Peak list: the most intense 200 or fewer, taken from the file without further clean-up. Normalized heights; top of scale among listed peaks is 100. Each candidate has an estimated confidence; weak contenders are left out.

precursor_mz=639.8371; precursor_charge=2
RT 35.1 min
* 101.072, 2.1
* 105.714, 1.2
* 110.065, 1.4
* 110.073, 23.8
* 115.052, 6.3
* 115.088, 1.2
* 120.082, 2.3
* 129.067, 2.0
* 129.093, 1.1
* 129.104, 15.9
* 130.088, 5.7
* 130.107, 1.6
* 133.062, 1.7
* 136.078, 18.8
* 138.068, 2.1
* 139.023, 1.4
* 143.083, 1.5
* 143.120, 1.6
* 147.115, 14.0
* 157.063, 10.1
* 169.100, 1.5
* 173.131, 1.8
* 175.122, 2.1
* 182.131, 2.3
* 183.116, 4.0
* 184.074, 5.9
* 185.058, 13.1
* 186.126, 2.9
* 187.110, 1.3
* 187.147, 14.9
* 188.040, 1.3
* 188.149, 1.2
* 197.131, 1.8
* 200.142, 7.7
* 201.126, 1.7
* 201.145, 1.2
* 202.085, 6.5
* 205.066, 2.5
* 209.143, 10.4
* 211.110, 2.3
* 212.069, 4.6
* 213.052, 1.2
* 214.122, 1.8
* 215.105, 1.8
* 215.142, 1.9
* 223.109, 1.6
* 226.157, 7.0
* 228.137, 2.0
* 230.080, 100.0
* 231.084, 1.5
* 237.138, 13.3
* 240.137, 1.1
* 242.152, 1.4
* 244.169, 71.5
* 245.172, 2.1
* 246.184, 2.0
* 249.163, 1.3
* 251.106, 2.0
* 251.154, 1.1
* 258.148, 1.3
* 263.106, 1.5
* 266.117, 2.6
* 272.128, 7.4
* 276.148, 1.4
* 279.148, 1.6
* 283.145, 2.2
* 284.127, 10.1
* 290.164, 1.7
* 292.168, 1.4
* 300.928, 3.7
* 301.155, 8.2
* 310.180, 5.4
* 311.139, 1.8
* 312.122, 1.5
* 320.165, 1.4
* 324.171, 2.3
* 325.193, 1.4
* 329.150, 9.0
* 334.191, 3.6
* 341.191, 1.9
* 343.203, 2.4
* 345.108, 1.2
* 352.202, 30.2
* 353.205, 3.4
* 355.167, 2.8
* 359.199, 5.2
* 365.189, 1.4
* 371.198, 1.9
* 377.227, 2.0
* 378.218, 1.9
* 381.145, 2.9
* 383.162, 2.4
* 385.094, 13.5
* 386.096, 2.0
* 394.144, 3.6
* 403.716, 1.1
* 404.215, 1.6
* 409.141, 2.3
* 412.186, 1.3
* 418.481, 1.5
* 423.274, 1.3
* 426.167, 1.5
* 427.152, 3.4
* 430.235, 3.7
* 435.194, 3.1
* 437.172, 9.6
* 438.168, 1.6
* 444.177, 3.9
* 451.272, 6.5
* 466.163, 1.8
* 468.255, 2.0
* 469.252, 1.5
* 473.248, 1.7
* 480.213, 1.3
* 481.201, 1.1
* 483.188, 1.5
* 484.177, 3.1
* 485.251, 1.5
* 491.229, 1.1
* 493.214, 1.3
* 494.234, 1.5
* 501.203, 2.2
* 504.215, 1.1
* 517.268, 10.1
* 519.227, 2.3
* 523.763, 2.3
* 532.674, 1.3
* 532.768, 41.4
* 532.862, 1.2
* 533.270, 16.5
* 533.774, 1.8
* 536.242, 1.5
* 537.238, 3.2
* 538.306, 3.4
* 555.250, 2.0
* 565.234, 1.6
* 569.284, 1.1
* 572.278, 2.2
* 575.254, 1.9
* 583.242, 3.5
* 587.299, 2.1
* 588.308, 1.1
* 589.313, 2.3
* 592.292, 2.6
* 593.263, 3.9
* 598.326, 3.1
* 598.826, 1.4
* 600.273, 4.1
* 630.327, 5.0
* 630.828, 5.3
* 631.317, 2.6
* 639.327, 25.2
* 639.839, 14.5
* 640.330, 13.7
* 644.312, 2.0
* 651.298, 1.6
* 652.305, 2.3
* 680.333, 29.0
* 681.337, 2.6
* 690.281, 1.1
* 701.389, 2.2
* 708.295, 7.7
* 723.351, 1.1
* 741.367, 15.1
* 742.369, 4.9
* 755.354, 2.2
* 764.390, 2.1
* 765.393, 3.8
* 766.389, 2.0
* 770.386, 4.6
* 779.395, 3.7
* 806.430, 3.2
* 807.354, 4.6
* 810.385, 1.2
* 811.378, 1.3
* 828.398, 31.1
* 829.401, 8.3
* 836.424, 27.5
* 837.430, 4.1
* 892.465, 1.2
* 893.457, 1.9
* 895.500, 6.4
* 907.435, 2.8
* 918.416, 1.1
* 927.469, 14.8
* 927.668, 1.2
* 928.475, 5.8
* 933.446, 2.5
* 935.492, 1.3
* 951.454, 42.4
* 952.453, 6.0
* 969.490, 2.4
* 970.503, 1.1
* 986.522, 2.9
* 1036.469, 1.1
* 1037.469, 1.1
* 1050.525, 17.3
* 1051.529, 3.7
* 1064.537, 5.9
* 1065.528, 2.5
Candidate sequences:
#1 TIHVSPGNYYK - firm
Precursor mass error: +15.0 ppm | Share of listed intensity explained: 31% | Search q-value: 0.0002 | Protein: Pur operon repressor (purR, A0AAW9K063) | Residues whose order the peaks leave open: G7-N8
What each peak is: 147.12 (y1) | 310.18 (y2) | 473.25 (y3) | 644.31 (y5) | 741.37 (y6) | 828.40 (y7) | 927.47 (y8) | 1064.54 (y9) | 532.77 (y9^2+) | 589.31 (y10^2+) | 215.14 (b2) | 352.20 (b3) | 451.27 (b4) | 538.31 (b5) | 806.43 (b8) | 403.72 (b8^2+) | 969.49 (b9) | 485.25 (b9^2+) | 129.10 (y1-H2O) | 130.09 (y1-NH3) | 292.17 (y2-H2O) | 569.28 (y4-H2O) | 810.39 (y7-H2O) | 811.38 (y7-NH3) | 523.76 (y9-H2O^2+) | 197.13 (b2-H2O) | 334.19 (b3-H2O) | 187.15 (a2) | 423.27 (a4) | 630.83 (p-H2O^2+) | 631.32 (p-NH3^2+) | 639.84 (p^2+) | 324.17 (internal HVS) | 110.07 (immonium H) | 136.08 (immonium Y) | 130.11 (y1-H2O iso1) | 188.15 (a2 iso1) | 353.21 (b3 iso1) | 533.27 (y9^2+ iso1) | 533.77 (y9^2+ iso2) | 742.37 (y6 iso1) | 829.40 (y7 iso1) | 928.48 (y8 iso1)

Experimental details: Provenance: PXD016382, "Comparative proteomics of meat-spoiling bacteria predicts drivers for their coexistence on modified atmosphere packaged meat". Sample details: material: bacterial cells; medium: meat simulation medium; time: exponential growth phase. Protease used: trypsin. Acquisition: HCD on Q Exactive HF-X.